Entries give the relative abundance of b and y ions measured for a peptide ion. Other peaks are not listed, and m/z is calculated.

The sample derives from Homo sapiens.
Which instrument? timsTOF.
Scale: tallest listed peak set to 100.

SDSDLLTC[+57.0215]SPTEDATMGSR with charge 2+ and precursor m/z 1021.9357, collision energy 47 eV
450.213;47 "y4"
551.261;100 "y5"
732.341;79 "b7"
1151.500;43 "y11"
1412.578;61 "y13"

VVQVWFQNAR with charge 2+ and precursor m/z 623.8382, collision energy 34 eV
327.203;77 "b3"
360.199;35 "y3"
488.258;72 "y4"
635.326;76 "y5"
821.405;70 "y6"
920.474;36 "y7"
1048.532;100 "y8"

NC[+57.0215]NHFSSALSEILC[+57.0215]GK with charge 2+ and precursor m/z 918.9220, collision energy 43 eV
477.249;91 "y4"
590.333;57 "y5"
673.251;59 "b5"
719.376;80 "y6"
760.283;30 "b6"
806.408;31 "y7"
918.352;100 "b8"
919.492;55 "y8"
1164.593;74 "y11"
1311.661;64 "y12"
1360.595;92 "b12"

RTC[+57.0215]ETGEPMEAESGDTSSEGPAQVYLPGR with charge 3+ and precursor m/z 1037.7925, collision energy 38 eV
329.193;100 "y3"
442.277;21 "y4"
500.782;53 "y9²⁺"
529.293;30 "y10²⁺"
596.242;22 "b10²⁺"
605.341;19 "y5"
631.761;21 "b11²⁺"
637.330;28 "y12²⁺"
704.409;15 "y6"
825.822;22 "b15²⁺"
832.468;37 "y7"
834.341;17 "b7"
876.346;18 "b16²⁺"
903.505;14 "y8"
925.432;46 "y18²⁺"
931.394;12 "b8"
960.950;30 "y19²⁺"
1000.557;17 "y9"
1027.899;25 "b19²⁺"
1056.410;23 "b20²⁺"
1057.579;14 "y10"
1062.434;6 "b9"
1186.621;17 "y11"
1204.484;14 "b23²⁺"
1273.654;20 "y12"
1283.074;20 "y25²⁺"
1335.550;15 "b25²⁺"
1392.092;16 "b26²⁺"